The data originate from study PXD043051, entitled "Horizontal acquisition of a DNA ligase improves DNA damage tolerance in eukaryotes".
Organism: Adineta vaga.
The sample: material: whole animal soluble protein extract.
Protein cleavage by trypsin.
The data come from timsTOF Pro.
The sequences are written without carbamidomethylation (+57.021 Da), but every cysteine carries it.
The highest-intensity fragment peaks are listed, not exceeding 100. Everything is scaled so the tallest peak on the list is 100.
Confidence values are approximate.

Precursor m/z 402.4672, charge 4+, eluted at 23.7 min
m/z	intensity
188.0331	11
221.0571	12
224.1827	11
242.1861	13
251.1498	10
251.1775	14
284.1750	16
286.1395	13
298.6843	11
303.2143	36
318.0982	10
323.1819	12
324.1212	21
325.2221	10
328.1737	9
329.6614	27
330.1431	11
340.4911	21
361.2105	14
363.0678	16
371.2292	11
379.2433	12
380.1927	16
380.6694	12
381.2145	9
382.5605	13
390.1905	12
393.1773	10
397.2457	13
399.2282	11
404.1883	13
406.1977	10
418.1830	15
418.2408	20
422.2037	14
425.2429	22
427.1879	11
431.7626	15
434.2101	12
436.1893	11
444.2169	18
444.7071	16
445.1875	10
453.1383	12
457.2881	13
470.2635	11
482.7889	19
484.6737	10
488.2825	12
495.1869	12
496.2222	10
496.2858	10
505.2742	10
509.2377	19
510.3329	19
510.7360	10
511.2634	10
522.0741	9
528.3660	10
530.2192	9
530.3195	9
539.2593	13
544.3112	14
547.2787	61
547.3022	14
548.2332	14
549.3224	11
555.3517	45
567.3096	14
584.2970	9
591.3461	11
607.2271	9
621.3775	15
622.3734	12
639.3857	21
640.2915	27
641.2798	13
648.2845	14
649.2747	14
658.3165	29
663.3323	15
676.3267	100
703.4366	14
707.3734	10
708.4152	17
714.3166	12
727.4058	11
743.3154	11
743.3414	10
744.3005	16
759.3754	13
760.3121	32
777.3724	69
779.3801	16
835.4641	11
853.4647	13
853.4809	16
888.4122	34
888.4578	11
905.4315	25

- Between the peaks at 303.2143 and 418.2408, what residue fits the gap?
  The two peaks differ by 115.0265; this matches aspartate (D), residue mass 115.0269.

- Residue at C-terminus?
  The residue is lysine (K).

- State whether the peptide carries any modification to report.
  No, nothing to report.

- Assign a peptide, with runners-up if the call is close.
  #1 LKELAFQTEEDRK (99%)

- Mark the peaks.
  242.1861,b2
303.2143,y2
329.6614,y5-H2O 2+
371.2292,b3
418.2408,y3
444.2169,y7-H2O 2+
444.7071,y7-NH3 2+
530.2192,EEDR internal
547.2787,y4
555.3517,b5
658.3165,y5-H2O
676.3267,y5
777.3724,y6
888.4122,y7-NH3
905.4315,y7

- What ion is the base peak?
  mz=676.3267; ion=y5; description=the last 5 residues (EEDRK), charge 1+

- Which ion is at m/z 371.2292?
  Peak m/z 371.2292 -> b3: the first 3 residues (LKE), charge 1+.

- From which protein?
  Myosin heavy chain (EDS130_LOCUS17796, A0A814KYG7, Adineta ricciae), residues 2197 to 2209; the same sequence is also encoded elsewhere (other genes: 22).

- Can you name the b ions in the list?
  b2, b3 and b5.